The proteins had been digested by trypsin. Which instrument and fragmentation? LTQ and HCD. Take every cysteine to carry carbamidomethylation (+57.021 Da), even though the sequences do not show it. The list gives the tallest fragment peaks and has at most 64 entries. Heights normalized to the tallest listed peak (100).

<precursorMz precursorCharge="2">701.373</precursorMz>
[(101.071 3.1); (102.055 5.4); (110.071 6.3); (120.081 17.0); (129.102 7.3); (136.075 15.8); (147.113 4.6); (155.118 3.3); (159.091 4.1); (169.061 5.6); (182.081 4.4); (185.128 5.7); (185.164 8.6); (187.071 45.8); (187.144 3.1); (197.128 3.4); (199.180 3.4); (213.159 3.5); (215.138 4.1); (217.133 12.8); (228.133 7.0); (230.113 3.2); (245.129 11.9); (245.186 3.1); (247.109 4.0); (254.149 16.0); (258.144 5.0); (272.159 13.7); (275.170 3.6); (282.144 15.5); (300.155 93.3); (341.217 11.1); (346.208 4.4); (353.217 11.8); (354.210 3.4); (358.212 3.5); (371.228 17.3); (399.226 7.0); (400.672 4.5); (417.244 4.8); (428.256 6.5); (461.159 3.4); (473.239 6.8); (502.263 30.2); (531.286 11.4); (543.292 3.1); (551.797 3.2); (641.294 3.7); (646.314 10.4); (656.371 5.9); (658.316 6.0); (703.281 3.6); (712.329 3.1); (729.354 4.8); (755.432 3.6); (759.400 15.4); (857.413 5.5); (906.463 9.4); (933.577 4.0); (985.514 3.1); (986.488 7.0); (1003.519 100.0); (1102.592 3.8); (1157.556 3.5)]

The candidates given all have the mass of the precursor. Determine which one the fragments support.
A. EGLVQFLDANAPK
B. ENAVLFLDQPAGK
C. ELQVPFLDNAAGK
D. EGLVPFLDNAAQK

D (EGLVPFLDNAAQK).

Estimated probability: 0.99
Fragment annotation:
immonium Q 101.07
a1 102.06
immonium F 120.08
y1-H2O 129.10
y1 147.11
b2-H2O 169.06
internal-LV-CO 185.16
b2 187.07
internal-VP 197.13
internal-LV 213.16
internal-PF-CO 217.13
internal-PF 245.13
y2-NH3 258.14
a3 272.16
y2 275.17
b3-H2O 282.14
b3 300.16
y3 346.21
internal-PFL 358.21
a4 371.23
b4 399.23
y4 417.24
internal-PFLD 473.24
y9^2 502.26
y5 531.29
y10^2 551.80
y6 646.31
internal-PFLDNA 658.32
y7 759.40
y8 906.46
y9-NH3 986.49
y9 1003.52
y10 1102.59